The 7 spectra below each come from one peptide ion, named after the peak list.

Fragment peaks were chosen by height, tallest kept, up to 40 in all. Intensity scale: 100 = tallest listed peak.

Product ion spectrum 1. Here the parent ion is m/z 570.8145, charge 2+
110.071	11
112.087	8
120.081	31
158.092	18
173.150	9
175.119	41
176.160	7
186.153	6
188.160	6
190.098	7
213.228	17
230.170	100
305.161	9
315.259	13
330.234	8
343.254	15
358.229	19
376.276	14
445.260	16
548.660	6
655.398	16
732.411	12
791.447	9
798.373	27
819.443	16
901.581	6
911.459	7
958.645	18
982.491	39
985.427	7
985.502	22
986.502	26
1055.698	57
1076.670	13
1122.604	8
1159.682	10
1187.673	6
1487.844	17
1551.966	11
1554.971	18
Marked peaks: y(1) +R at 175.119 | y(8) at 798.373 | b(1) +[+229.1629]-I at 343.254 | b(6) at 732.411 | b(7) +S at 819.443 | y(1)-17 at 158.092 | y(2)-17 at 305.161 | a(1) at 315.259 | a(7) at 791.447 | Imm-R-17 at 112.087 | Imm-F at 120.081 | tag ion at 230.170
Proposed sequence: [+229.1629]-ISTSGGSFR
Conf.: confident, 99%
Also possible: none in contention
Explained intensity: 42%

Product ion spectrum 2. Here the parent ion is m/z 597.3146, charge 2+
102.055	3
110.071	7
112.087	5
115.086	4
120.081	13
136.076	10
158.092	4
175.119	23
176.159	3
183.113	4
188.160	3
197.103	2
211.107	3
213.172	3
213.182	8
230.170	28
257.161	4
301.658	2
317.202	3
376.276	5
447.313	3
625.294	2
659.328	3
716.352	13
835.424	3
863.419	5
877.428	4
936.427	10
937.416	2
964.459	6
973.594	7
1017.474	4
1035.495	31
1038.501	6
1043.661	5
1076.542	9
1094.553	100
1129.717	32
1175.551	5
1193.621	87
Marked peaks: y(11) at 877.428 | b(1) +[+229.1629]-S at 317.202 | b(7) at 659.328 | b(8) +G at 716.352 | b(9) +F at 863.419 | b(11) +GR at 1076.542 | y(2)-17 at 257.161 | a(9) at 835.424 | prec at 1193.621 | Imm-R-17 at 112.087 | Imm-F at 120.081 | tag ion at 230.170
Proposed sequence: [+229.1629]-SGGGGGGGFGRV
Conf.: fairly confident, 85%
Also possible: none in contention
Explained intensity: 37%

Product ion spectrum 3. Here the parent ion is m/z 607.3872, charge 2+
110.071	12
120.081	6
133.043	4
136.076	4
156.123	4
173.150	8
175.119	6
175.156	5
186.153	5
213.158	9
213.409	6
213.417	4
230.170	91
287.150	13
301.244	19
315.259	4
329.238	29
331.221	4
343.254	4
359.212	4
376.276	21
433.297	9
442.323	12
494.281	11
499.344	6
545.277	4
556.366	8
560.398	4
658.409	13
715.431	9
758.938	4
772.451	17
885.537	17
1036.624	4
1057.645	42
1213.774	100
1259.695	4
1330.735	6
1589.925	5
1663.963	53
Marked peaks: y(1) +K[+229.1629] at 376.276 | y(2) +G at 433.297 | y(5) +PGA at 658.409 | y(6) +G at 715.431 | y(7) +G at 772.451 | y(8) +L at 885.537 | b(1) +[+229.1629]-V at 329.238 | b(2) +L at 442.323 | b(3) +G at 499.344 | b(4) +G at 556.366 | a(1) at 301.244 | prec at 1213.774 | tag ion at 230.170
Proposed sequence: [+229.1629]-VLGGPGAGK[+229.1629]
Conf.: confident, 99%
Also possible: none in contention
Explained intensity: 59%

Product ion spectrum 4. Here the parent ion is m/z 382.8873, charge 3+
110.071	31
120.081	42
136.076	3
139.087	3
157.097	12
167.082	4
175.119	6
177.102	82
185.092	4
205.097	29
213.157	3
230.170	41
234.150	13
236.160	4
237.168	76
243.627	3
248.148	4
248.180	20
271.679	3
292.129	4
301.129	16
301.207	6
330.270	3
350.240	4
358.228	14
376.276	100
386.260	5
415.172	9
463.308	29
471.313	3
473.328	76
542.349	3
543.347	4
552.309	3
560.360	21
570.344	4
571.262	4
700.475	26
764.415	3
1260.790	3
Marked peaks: y(1) +K[+229.1629] at 376.276 | y(2) +S at 463.308 | b(2) +YH at 301.129 | b(3) +N at 415.172 | b(5) +VG at 571.262 | y(5)-17^2+ at 358.228 | Imm-H at 110.071 | Imm-Y at 136.076 | tag ion at 230.170
Proposed sequence: YHNVGLSK[+229.1629]
Conf.: confident, 99%
Also possible: none in contention
Explained intensity: 34%

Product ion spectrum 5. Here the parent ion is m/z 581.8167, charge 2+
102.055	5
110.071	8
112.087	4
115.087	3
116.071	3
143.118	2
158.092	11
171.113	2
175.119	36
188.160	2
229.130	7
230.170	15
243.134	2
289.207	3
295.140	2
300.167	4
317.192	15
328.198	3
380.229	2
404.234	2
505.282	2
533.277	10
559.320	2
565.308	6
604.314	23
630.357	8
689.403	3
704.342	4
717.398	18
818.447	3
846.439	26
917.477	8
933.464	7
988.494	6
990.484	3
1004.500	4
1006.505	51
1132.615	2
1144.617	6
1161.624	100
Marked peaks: y(1) +R at 175.119 | y(3) +AA at 317.192 | y(5) +LE at 559.320 | y(6) +A at 630.357 | b(2) +[+229.1629]-SS at 404.234 | b(3) +E at 533.277 | b(4) +A at 604.314 | b(5) +L at 717.398 | b(6) +E at 846.439 | b(7) +A at 917.477 | y(1)-17 at 158.092 | y(2)-17 at 229.130 | y(3)-17 at 300.167 | a(1) at 289.207 | a(3) at 505.282 | a(5) at 689.403 | a(6) at 818.447 | internal LE at 243.134 | Imm-E at 102.055 | Imm-R-17 at 112.087 | tag ion at 230.170
Proposed sequence: [+229.1629]-SSEALEAAR
Conf.: confident, 99%
Also possible: none in contention
Explained intensity: 49%

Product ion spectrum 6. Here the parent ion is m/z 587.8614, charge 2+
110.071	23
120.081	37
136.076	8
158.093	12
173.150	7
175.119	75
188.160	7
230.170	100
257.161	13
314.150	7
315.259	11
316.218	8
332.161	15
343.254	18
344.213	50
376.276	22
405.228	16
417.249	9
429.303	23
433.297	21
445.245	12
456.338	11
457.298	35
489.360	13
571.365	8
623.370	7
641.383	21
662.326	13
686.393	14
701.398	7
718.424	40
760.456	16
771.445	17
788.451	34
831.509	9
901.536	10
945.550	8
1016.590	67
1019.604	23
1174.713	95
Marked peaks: y(1) +R at 175.119 | y(6) at 718.424 | y(7) +I at 831.509 | b(1) +[+229.1629]-N at 344.213 | b(2) +I at 457.298 | b(4) +PS at 641.383 | b(5) +F at 788.451 | b(6) +I at 901.536 | y(1)-17 at 158.093 | y(2)-17 at 257.161 | y(6)-17 at 701.398 | b(4)-18 at 623.370 | a(1) at 316.218 | a(2) at 429.303 | a(5) at 760.456 | prec at 1174.713 | internal PSF-18 at 314.150 | internal PSF at 332.161 | internal IPSF at 445.245 | Imm-F at 120.081 | tag ion at 230.170
Proposed sequence: [+229.1629]-NIPSFIVR
Conf.: confident, 99%
Also possible: none in contention
Explained intensity: 67%

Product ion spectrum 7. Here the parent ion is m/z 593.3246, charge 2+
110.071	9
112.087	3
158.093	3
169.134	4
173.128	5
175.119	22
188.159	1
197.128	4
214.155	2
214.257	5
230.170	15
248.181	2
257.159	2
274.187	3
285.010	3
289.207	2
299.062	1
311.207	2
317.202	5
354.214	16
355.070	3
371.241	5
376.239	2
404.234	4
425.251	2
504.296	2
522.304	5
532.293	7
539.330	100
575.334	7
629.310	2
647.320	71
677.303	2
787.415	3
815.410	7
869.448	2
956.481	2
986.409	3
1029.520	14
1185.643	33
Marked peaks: y(1) +R at 175.119 | y(2) +V at 274.187 | y(3) +P at 371.241 | y(5) +PA at 539.330 | y(8) +SQD at 869.448 | b(1) +[+229.1629]-S at 317.202 | b(2) +S at 404.234 | b(3) +Q at 532.293 | b(4) +D at 647.320 | b(6) +PA at 815.410 | y(1)-17 at 158.093 | y(2)-17 at 257.159 | y(3)-17 at 354.214 | y(4)-17 at 425.251 | y(5)-17 at 522.304 | b(4)-18 at 629.310 | a(1) at 289.207 | a(2) at 376.239 | a(3) at 504.296 | a(6) at 787.415 | prec at 1185.643 | internal PV-28 at 169.134 | internal PV at 197.128 | Imm-R-17 at 112.087 | tag ion at 230.170
Proposed sequence: [+229.1629]-SSQDPAPVR
Conf.: confident, 99%
Also possible: none in contention
Explained intensity: 84%

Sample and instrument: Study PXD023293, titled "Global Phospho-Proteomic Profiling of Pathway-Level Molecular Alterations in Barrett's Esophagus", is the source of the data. Sample organism: Homo sapiens. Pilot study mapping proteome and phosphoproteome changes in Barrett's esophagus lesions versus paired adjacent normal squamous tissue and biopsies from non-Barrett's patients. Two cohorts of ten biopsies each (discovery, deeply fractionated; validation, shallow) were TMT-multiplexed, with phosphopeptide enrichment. Proteolytic enzyme: trypsin. Acquisition was done on Q Exactive HF-X. The software merged each recognised isotope cluster into one peak at charge 1.